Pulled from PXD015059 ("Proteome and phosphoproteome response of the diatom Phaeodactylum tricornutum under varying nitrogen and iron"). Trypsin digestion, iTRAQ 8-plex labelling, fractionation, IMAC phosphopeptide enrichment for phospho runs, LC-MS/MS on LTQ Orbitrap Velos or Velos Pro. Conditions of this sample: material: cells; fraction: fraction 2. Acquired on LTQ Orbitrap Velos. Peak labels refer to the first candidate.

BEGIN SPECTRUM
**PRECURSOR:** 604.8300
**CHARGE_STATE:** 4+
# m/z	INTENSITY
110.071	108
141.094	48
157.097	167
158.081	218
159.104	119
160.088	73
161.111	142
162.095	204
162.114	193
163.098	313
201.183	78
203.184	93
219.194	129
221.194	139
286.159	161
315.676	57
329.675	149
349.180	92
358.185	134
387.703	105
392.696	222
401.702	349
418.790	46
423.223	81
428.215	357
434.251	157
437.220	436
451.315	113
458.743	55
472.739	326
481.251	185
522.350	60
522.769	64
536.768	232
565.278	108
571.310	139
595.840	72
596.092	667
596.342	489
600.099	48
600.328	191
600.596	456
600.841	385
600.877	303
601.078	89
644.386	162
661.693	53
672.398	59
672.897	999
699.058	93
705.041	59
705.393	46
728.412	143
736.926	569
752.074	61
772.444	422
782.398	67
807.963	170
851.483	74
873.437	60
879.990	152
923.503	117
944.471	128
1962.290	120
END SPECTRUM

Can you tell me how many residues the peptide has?
The peptide is 19 residues long.

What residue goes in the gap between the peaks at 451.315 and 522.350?
A residue mass of 71.037, that of alanine (A), matches the observed gap of 71.035.

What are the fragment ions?
y1	451.315
y2	522.350
y10²⁺	644.386
y11²⁺	672.897
y12²⁺	736.926
y13²⁺	772.444
y14²⁺	807.963
y15²⁺	851.483
y16²⁺	879.990
y17²⁺	923.503
y18³⁺	661.693
b1	434.251
b2	571.310
b2²⁺	286.159
b3²⁺	329.675
b4²⁺	358.185
b5²⁺	401.702
b6	873.437
b6²⁺	437.220
b7	944.471
b7²⁺	472.739
b8²⁺	536.768
b9²⁺	565.278
y12-NH3²⁺	728.412
b4-H2O²⁺	349.180
b5-H2O²⁺	392.696
b6-H2O²⁺	428.215
parent-H2O⁴⁺	600.328
immonium H	110.071

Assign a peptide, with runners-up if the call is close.
1. [iTRAQ8plex]-EHSGSAAQGSPVRAPSAAK[iTRAQ8plex] (0.99)